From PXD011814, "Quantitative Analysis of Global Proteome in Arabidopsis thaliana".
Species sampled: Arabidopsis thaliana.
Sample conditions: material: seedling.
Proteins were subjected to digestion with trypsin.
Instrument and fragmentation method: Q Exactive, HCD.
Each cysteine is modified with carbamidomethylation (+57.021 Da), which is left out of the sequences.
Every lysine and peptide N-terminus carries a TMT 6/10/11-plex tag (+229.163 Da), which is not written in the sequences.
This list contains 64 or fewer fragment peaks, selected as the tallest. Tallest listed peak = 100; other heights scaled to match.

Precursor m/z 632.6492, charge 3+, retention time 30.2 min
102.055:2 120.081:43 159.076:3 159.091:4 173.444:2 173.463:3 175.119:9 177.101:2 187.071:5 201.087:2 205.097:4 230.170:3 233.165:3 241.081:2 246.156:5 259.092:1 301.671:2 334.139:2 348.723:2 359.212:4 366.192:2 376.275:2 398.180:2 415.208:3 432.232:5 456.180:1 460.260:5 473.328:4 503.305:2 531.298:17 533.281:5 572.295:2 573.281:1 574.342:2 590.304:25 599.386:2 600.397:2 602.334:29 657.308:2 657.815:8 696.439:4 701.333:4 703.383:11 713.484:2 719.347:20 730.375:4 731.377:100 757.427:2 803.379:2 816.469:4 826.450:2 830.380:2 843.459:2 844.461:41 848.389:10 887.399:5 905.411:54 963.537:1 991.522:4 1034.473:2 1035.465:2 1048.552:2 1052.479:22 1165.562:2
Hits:
  ETAAELFGEEGTWAR (prob. 99%)
Modified residues: only the fixed ones | Theoretical neutral mass: 1894.9264 Da | Error: -0.3 ppm | Matched intensity: 90% | Backbone bonds with an ion: 14 of 14 | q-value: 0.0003 | Stretches of unproven order: none
Fragment assignments:
102.055 2 imm(E)
120.081 43 imm(F)
159.076 3 internal-GT
159.091 4 imm(W)
173.444 2 ?
173.463 3 ?
175.119 9 y1
177.101 2 internal-FG-28
187.071 5 internal-GE
201.087 2 internal-AE
205.097 4 internal-FG
230.170 3 intact tag
233.165 3 ?
241.081 2 internal-EE-18
246.156 5 y2
259.092 1 internal-EE
301.671 2 ?
334.139 2 internal-FGE
348.723 2 ?
359.212 4 b1
366.192 2 ?
376.275 2 ?
398.180 2 ?
415.208 3 y3-17
432.232 5 y3
456.180 1 ?
460.260 5 b2
473.328 4 ?
503.305 2 a3
531.298 17 b3
533.281 5 y4
572.295 2 y5-18
573.281 1 y5-17
574.342 2 a4
590.304 25 y5
599.386 2 ?
600.397 2 ?
602.334 29 b4
657.308 2 ?
657.815 8 ?
696.439 4 ?
701.333 4 y6-18
703.383 11 a5
713.484 2 ?
719.347 20 y6
730.375 4 ?
731.377 100 b5
757.427 2 ?
803.379 2 ?
816.469 4 a6
826.450 2 b6-18
830.380 2 y7-18
843.459 2 ?
844.461 41 b6
848.389 10 y7
887.399 5 y8-18
905.411 54 y8
963.537 1 a7
991.522 4 b7
1034.473 2 y9-18
1035.465 2 ?
1048.552 2 b8
1052.479 22 y9
1165.562 2 y10